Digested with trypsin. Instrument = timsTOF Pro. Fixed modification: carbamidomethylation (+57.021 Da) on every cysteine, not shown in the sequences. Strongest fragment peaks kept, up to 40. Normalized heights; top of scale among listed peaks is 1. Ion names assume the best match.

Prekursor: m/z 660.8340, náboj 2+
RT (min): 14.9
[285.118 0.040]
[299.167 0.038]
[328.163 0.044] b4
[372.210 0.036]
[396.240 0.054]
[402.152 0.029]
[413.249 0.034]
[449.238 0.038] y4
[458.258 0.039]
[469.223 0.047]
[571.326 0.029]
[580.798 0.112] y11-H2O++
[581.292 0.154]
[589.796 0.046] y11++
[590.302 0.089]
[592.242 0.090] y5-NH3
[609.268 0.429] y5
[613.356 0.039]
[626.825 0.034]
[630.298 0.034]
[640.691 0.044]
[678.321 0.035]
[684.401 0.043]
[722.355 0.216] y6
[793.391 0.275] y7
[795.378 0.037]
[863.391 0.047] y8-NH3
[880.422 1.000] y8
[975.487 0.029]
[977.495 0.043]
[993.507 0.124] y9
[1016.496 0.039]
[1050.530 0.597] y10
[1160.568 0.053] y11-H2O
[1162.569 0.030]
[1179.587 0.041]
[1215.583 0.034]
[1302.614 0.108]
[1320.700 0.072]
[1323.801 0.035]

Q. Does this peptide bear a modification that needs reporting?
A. Negative.

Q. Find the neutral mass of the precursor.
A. Using (m/z − 1.00728) × 2, the mass is 1319.653 Da.

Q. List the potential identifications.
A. AAQGLSALCTNSK
Conf.: near certain
Close rivals: nothing close

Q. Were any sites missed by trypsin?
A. Zero missed sites.

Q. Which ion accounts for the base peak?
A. m/z 880.422 is due to y8, that is, the last 8 residues (SALCTNSK), charge 1+.